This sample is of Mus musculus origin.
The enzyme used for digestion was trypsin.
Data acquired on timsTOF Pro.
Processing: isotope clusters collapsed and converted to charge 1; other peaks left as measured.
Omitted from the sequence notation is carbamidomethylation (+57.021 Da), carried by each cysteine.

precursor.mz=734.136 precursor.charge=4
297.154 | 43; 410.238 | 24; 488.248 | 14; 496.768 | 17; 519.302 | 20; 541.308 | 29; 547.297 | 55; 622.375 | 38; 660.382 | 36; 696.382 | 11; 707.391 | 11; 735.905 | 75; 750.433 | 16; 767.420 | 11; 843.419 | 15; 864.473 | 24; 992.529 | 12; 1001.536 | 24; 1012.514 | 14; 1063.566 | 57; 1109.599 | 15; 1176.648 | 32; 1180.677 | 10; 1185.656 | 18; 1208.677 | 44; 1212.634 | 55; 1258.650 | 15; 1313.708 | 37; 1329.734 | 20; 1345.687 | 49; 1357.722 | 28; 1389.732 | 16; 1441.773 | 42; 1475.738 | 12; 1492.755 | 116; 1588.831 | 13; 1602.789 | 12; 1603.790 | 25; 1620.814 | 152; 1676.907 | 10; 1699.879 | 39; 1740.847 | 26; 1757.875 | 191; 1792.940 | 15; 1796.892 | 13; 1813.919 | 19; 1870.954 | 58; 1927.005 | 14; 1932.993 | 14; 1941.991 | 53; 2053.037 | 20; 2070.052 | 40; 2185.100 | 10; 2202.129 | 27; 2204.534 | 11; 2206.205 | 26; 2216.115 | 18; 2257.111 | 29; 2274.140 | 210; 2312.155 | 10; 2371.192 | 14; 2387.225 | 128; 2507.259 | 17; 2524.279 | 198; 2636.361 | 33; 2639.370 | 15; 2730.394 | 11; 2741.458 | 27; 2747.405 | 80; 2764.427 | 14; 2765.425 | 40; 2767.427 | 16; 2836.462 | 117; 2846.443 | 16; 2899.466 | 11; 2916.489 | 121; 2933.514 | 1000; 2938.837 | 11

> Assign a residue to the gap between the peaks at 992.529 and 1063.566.
Peak-to-peak difference 71.037; matches alanine (A), residue mass 71.037.

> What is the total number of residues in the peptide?
The peptide has 25 residues.

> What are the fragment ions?
2933.514 is precursor | 2274.140 is y19 | 2524.279 is y21 | 1757.875 is y14 | 1620.814 is y13 | 2387.225 is y20 | 2836.462 is y24 | 1492.755 is y12 | 1870.954 is y15 | 1063.566 is b10 | 547.297 is b5 | 1941.991 is y16 | 1345.687 is y11 | 297.154 is b3 | 1441.773 is b13 | 2070.052 is b18 | 2765.425 is y23 | 622.375 is y5 | 1313.708 is b12 | 660.382 is b6 | 1176.648 is b11 | 2257.111 is y19-NH3 | 1740.847 is y14-NH3 | 1603.790 is y13-NH3 | 864.473 is b8 | 410.238 is b4 | 1001.536 is y8 | 519.302 is a5 | 1185.656 is y10 | 2507.259 is y21-NH3 | 496.768 is b9^2 | 750.433 is y6 | 1932.993 is b17 | 1588.831 is b14 | 1475.738 is y12-NH3 | 992.529 is b9 | 2312.155 is b20

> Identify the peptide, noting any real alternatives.
PAQLHIGFQALHQFCALHNQPPRPR
P(correct): 0.99

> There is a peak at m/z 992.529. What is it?
You are looking at b9 at m/z 992.529, which corresponds to the first 9 residues (PAQLHIGFQ), charge 1+.